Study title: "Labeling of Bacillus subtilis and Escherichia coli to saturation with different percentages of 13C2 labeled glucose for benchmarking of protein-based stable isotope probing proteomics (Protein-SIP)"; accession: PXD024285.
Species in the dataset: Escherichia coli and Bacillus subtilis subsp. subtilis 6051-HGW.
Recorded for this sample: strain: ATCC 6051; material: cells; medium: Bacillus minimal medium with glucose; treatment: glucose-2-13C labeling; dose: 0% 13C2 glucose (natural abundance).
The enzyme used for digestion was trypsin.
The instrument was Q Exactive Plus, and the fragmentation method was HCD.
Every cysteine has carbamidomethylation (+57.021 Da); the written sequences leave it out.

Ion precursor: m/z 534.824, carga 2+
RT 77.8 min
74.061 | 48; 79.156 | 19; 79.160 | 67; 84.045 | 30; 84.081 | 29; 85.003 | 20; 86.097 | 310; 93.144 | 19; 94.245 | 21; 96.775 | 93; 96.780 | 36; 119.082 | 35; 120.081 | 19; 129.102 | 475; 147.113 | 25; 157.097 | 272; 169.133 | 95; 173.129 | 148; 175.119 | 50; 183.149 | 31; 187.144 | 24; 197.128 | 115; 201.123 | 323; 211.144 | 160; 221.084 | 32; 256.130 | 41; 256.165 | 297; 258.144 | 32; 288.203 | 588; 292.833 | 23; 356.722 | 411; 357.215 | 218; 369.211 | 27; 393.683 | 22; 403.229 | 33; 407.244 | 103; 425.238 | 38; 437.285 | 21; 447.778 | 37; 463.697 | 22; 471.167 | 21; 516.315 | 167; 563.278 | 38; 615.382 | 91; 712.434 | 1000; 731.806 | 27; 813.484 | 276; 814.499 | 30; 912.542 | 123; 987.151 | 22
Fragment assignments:
175.119  y1 +R
288.203  y2 +L
403.229  y3 +D
516.315  y4 +I
615.382  y5 +V
712.434  y6 +P
356.722  y6^2
813.484  y7 +T
407.244  y7^2
912.542  y8 +V
157.097  b2 +GV
256.165  b3 +V
357.215  b4 +T
447.778  y8-18^2
129.102  a2
169.133  internal-PV-28
173.129  internal-VT-28
197.128  internal-PV
201.123  internal-VT
425.238  internal-PVID
74.061  imm. T
86.097  imm. L/I
Sequences that fit:
- GVVTPVIDLR [firm, 99%]
Modifications: none
Bond coverage: 8 of 9
Protein's organism: Bacillus subtilis
Stretches of unproven order: G1-V2